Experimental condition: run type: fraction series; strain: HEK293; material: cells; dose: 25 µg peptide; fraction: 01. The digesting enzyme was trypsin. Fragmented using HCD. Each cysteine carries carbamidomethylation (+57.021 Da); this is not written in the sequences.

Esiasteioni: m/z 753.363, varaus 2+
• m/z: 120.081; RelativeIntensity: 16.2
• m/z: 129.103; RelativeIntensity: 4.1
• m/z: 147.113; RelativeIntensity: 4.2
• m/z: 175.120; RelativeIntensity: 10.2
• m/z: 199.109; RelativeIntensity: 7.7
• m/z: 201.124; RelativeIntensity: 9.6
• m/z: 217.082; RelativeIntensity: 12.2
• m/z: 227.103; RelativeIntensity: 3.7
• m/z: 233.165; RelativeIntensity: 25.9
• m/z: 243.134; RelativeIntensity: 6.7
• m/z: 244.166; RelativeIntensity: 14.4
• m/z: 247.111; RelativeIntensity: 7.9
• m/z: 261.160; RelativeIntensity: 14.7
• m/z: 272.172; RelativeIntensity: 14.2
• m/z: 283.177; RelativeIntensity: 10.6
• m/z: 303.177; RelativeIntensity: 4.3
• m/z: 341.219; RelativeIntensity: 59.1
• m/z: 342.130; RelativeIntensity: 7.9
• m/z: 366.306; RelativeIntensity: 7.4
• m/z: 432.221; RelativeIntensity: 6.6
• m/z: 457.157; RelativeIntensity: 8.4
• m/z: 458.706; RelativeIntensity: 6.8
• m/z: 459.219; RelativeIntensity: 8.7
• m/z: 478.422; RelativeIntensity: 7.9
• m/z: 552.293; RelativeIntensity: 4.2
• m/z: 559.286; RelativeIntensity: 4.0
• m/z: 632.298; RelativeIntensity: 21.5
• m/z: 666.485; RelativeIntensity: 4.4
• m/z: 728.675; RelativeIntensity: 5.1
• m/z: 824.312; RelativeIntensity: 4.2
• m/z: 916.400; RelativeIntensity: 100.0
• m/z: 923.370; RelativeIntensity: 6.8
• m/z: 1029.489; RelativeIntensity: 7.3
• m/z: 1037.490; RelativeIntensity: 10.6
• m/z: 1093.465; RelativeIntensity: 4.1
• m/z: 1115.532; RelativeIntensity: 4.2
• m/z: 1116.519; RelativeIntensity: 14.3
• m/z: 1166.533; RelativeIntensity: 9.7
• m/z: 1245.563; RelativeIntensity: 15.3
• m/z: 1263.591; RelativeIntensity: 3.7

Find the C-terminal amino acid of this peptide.
Arginine, R.

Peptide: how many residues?
Peptide length = 12 residues.

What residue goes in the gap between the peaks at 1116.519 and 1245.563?
Spacing 129.044 -> glutamate (E), residue mass 129.043.

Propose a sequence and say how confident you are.
  FLESLPEEEQ[+0.9840]QR - 90%
  FLESLPEEEQQ[+0.9840]R - 10%
Positional isomers that this scan does not fully resolve.

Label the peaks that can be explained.
916.400 = y7, 233.165 = a2, 120.081 = immonium F, 1245.563 = y10, 261.160 = b2, 1116.519 = y9, 217.082 = int. ES, 175.120 = y1, 201.124 = int. SL, 199.109 = int. PE-CO, 1029.489 = y8, 458.706 = y7 2+, 243.134 = int. LE, 432.221 = y3, 303.177 = y2, 227.103 = int. PE

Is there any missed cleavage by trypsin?
No site was missed.

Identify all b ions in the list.
b2.

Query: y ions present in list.
y1, y2, y3, y7, y8, y9 and y10.